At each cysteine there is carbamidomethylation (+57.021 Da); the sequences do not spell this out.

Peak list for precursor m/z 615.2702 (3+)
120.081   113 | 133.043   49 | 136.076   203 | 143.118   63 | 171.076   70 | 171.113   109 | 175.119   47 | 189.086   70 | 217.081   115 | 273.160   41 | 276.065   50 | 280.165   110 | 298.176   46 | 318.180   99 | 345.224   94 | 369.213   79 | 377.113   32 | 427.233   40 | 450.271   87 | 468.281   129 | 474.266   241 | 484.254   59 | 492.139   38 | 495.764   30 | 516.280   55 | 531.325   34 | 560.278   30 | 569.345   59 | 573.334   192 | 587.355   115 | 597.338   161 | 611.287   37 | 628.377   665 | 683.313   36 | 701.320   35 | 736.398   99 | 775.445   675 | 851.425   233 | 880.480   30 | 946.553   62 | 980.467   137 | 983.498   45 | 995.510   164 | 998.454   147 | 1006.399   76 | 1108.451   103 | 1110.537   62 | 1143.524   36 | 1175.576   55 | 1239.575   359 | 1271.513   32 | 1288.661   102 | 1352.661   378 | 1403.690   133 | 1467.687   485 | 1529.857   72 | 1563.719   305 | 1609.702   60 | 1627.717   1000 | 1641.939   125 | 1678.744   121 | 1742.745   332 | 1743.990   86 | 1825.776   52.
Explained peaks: 175.119 y1+, 880.480 y7+, 995.510 y8+, 1110.537 y9+, 1239.575 y10+, 1352.661 y11+, 1467.687 y12+, 1627.717 y13+, 1742.745 y14+, 217.081 b2+, 377.113 b3+, 492.139 b4+, 1175.576 y10-CH4SO+, 1288.661 y11-CH4SO+, 1403.690 y12-CH4SO+, 1563.719 y13-CH4SO+, 1609.702 y13-H2O+, 1678.744 y14-CH4SO+, 189.086 a2+, 120.081 immonium F, 133.043 immonium C(cam)
Best candidate: TDCDIEDDRLAAM(+15.99)FR, 99%
Formula: C74H118N22O29S2
Matched intensity: 45%
From protein: Acetyl-CoA carboxylase 1 (ACACA, Q13085)
Protein's organism: Homo sapiens
Order taken from the database: R9-F14

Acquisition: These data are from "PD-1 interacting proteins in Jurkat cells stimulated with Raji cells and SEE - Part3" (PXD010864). Biological source: Homo sapiens. Experimental condition: strain: Jurkat T cells with Raji B cells; material: cell lysate; extract: Strep-Tactin affinity purification of PD-1 complexes. enzyme=trypsin. MS instrument: Orbitrap Fusion Lumos. Multiply charged fragments may be listed at their singly charged m/z, since the data were charge-deconvoluted.